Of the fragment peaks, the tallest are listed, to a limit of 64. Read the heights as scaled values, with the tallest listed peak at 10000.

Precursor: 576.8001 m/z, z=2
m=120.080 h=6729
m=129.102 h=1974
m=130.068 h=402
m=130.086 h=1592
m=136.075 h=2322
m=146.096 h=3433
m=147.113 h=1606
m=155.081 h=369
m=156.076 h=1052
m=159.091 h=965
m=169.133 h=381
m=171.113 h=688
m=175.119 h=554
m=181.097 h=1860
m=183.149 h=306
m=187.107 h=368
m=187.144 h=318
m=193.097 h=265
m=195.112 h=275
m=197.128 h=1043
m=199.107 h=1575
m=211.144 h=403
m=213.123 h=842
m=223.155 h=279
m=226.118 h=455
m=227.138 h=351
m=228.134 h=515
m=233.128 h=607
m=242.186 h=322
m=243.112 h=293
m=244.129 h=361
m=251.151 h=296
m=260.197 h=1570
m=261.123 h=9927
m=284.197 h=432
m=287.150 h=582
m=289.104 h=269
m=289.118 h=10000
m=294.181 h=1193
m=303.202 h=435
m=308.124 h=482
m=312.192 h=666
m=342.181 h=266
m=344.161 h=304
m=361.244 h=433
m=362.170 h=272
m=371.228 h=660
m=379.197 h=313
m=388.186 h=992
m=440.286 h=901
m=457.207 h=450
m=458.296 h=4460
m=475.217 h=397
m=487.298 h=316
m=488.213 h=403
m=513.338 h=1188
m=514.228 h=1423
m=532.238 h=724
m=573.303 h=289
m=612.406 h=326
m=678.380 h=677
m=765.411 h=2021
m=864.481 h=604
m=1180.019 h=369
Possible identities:
  [Delta:H(2)C(2)]-FDVSGYPTIK [tentative, 45%]
  [Delta:H(2)C(2)]-FDVSGYPTLK [tentative, 45%]
The I/L forms fit the peaks equally well.
Neutral mass: 1151.586 Da
Matched peaks for the first candidate:
- b2, 289.118
- a2, 261.123
- imm(F), 120.080
- y4, 458.296
- a1, 146.096
- imm(Y), 136.075
- y7, 765.411
- y1-H2O, 129.102
- int(PT-H2O), 181.097
- y1, 147.113
- y1-NH3, 130.086
- int(PT), 199.107
- y2, 260.197
- b5-H2O, 514.228
- int(PTI-H2O), 294.181
- b3, 388.186
- y4-H2O, 440.286
- b5, 532.238
- int(PT-CO), 171.113
- y6, 678.380
- int(PTI), 312.192
- y8, 864.481
- int(SGY), 308.124
- int(VSG-H2O), 226.118
- b4-H2O, 457.207
- y3, 361.244
- b4, 475.217
- int(VS), 187.107
- int(VSG), 244.129
- y2-H2O, 242.186
- int(YPT-H2O), 344.161
- int(YPT), 362.170

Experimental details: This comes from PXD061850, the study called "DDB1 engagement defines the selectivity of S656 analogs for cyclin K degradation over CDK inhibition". Species: Homo sapiens. Sample details: strain: OCI-AML5; material: cells. Digestion was done with trypsin. Run on Q Exactive HF, fragmented with HCD.